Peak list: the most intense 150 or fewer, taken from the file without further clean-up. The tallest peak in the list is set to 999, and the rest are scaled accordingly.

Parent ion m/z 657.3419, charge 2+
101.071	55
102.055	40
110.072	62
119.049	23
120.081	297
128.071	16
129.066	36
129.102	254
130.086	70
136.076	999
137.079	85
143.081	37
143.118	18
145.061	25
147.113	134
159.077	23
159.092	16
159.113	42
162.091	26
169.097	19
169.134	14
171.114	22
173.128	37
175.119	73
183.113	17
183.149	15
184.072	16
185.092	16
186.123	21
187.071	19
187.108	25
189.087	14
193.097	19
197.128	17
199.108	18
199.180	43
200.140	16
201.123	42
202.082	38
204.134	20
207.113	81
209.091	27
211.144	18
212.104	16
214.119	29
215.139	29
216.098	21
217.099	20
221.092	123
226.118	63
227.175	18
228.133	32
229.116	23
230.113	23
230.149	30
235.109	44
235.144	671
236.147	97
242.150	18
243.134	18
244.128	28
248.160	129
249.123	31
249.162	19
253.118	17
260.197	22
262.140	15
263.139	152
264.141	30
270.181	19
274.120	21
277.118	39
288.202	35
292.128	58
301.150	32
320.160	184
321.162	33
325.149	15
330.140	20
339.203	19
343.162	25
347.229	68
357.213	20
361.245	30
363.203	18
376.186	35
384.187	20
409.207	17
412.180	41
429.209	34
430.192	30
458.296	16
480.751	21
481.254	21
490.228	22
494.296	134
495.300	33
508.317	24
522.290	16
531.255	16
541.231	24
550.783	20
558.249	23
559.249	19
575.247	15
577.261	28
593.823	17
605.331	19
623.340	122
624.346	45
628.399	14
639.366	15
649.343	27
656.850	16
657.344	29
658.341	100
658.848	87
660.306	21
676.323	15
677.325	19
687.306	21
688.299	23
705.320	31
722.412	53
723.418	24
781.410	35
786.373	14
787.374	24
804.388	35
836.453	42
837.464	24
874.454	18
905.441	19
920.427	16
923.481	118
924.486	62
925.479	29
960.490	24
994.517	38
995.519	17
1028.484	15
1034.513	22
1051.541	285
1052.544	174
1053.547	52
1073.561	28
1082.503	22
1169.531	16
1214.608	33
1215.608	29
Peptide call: VYGASNVEFVTK
Assignment confidence: confident
Alternative assignments: none in contention
Chemical formula: C60H92N14O19; Calculated monoisotopic mass: 1312.6663 Da; Cleavages seen: 11 of 11; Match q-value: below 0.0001; Observed mass: 1312.669 Da; Stretches of unproven order: none
Peak assignments: 101.071 int GA-CO, 102.055 immonium E, 120.081 immonium F, 129.066 int GA, 129.102 y1-H2O, 130.086 y1-NH3, 136.076 immonium Y, 137.079 immonium Y M+1, 147.113 y1, 159.077 int AS, 173.128 int VT-CO, 183.113 int VT-H2O, 184.072 int SN-H2O, 186.123 int NV-CO, 193.097 int YG-CO, 201.123 int VT, 202.082 int SN, 214.119 int NV, 216.098 int GAS, 221.092 int YG, 229.116 int VE, 230.149 y2-H2O, 235.144 a2, 236.147 a2 M+1, 248.160 y2, 249.123 int EF-CO, 249.162 y2 M+1, 263.139 b2, 264.141 b2 M+1, 277.118 int EF, 292.128 int YGA, 301.150 int SNV, 320.160 b3, 321.162 b3 M+1, 325.149 int NVE-H2O, 330.140 int GASN, 343.162 int NVE, 347.229 y3, 376.186 int VEF, 430.192 int SNVE, 490.228 int NVEF, 494.296 y4, 495.300 y4 M+1, 575.247 b6-NH3, 605.331 y5-H2O, 623.340 y5, 624.346 y5 M+1, 657.344 p²⁺, 722.412 y6, 723.418 y6 M+1, 836.453 y7, 923.481 y8, 924.486 y8 M+1, 994.517 y9, 995.519 y9 M+1, 1034.513 y10-NH3, 1051.541 y10, 1052.544 y10 M+1, 1053.547 y10 M+2, 1214.608 y11, 1215.608 y11 M+1

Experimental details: The sample is from Drosophila melanogaster. Proteins were digested with trypsin. Fragmentation: HCD; instrument: Q Exactive.